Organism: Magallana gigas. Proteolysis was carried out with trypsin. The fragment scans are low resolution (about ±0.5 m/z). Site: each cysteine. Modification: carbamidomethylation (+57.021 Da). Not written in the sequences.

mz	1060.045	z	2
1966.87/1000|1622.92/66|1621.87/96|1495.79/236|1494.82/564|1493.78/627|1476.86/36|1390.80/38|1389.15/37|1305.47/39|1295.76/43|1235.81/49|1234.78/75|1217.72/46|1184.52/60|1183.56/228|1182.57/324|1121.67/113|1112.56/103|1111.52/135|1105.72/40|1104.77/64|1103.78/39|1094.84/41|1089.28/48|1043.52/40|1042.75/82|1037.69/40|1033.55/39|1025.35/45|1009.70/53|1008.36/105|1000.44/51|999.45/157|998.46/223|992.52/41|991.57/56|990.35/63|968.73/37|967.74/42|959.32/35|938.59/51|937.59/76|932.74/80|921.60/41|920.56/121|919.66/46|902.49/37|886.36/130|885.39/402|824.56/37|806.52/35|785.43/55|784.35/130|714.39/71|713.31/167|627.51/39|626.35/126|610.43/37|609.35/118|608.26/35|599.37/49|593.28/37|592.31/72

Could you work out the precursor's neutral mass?
A neutral mass of 2118.075 Da follows from (m/z − 1.00728) × 2.

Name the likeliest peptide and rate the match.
{"IAANQQPTIAIITANYCEK": "99%"}

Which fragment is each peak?
599.37 -> y4, 608.26 -> b6-H2O, 609.35 -> b6-NH3, 610.43 -> b6-NH3 iso1, 626.35 -> b6, 627.51 -> b6 iso1, 713.31 -> y5, 714.39 -> y5 iso1, 784.35 -> y6, 785.43 -> y6 iso1, 806.52 -> b8-H2O, 824.56 -> b8, 885.39 -> y7, 886.36 -> y7 iso1, 919.66 -> b9-H2O, 920.56 -> b9-NH3, 921.60 -> b9-NH3 iso1, 932.74 -> y16²⁺, 937.59 -> b9, 938.59 -> b9 iso1, 998.46 -> y8, 999.45 -> y8 iso1, 1103.78 -> b11-H2O, 1104.77 -> b11-NH3, 1105.72 -> b11-NH3 iso1, 1111.52 -> y9, 1112.56 -> y9 iso1, 1121.67 -> b11, 1182.57 -> y10, 1183.56 -> y10 iso1, 1217.72 -> b12-NH3, 1234.78 -> b12, 1235.81 -> b12 iso1, 1295.76 -> y11, 1493.78 -> y13, 1494.82 -> y13 iso1, 1621.87 -> y14, 1622.92 -> y14 iso1

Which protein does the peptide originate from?
Uncharacterized protein (CGI_10028468, K1S2Y0), residues 291 to 309; it is shared, with other genes numbering 1.

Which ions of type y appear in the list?
y4, y5, y6, y7, y8, y9, y10, y11, y13, y14 and y16.